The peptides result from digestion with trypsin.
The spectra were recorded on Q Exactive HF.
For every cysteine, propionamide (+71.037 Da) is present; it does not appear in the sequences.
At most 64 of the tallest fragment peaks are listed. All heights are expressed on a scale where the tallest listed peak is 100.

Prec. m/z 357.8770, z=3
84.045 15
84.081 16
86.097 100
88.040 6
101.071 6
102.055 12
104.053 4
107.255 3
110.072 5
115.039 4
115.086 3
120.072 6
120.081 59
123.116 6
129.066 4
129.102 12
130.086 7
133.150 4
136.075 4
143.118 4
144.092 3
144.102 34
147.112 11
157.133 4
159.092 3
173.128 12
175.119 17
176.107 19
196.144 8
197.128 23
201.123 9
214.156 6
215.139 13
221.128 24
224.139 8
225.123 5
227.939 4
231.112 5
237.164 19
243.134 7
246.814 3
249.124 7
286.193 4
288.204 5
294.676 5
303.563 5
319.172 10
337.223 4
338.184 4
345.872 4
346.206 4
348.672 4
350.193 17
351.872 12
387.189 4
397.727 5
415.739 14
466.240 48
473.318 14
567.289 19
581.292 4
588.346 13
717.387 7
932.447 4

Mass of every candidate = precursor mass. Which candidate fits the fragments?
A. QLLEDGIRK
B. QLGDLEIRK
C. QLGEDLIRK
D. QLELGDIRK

Option: A; peptide: QLLEDGIRK. In terms of matched b and y ions, the counts are 7 for A, 2 for B, 2 for C and 4 for D.

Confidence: 99%
Peaks accounted for:
- y1+, 147.112
- y4+, 473.318
- y4++, 237.164
- y5+, 588.346
- y5++, 294.676
- y6+, 717.387
- y7++, 415.739
- y1-H2O+, 129.102
- y1-NH3+, 130.086
- y6-H2O++, 350.193
- b2-H2O+, 224.139
- b2-NH3+, 225.123
- b3-H2O+, 337.223
- b5-H2O+, 581.292
- a1+, 101.071
- a2+, 214.156
- p-H2O+++, 351.872
- E-H2O immonium, 84.045
- K-NH3 immonium, 84.081
- L/I immonium, 86.097
- D immonium, 88.040
- E immonium, 102.055